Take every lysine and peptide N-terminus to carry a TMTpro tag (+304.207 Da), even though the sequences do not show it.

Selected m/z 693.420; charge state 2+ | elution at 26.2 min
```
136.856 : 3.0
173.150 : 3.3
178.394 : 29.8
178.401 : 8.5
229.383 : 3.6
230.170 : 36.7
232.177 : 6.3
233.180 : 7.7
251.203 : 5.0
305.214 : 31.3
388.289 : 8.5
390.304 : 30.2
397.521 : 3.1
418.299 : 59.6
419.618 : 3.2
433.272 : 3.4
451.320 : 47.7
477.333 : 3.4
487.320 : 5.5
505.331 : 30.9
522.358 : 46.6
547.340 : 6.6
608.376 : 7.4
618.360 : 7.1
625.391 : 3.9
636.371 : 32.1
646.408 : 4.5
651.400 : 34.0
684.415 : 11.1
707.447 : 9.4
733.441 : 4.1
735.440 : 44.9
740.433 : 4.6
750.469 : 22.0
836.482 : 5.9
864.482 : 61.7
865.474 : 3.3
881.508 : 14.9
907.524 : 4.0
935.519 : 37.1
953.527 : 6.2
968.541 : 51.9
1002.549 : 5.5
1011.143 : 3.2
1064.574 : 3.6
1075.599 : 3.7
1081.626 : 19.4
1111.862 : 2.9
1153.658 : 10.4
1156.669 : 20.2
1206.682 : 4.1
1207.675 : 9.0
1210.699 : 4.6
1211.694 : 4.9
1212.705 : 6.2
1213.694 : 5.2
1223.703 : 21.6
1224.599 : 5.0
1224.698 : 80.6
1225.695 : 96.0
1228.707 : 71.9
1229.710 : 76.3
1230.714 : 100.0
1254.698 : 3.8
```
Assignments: y1 at 451.320; y2 at 522.358; y3 at 651.400; y4 at 750.469; y5 at 881.508; y6 at 968.541; b1 at 418.299; b2 at 505.331; b3 at 636.371; b4 at 735.440; b5 at 864.482; b6 at 935.519; y4-NH3 at 733.441; b2-H2O at 487.320; b3-H2O at 618.360; a1 at 390.304; a2 at 477.333; a3 at 608.376; a4 at 707.447; a5 at 836.482; a6 at 907.524; precursor-H2O(2+) at 684.415; tag ion at 305.214
Leading candidate: LSMVEAK
Assignment confidence: 99%
Elemental formula: C49[13C]14H110N10[15N]4O17S; Share of listed intensity explained: 46%; Cleavages seen: 6 of 6; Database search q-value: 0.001; Protein's organism: Saccharomyces cerevisiae; Order taken from the database: none

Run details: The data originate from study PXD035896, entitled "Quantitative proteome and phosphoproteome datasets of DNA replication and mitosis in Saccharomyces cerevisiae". The sample derives from Saccharomyces cerevisiae. Recorded for this sample: strain: W303; material: cells; genotype: wild type; medium: YEPD (yeast extract, peptone, glucose); method: TMT isobaric labelling. The protein sample was treated with trypsin for digestion. Ions fragmented via HCD.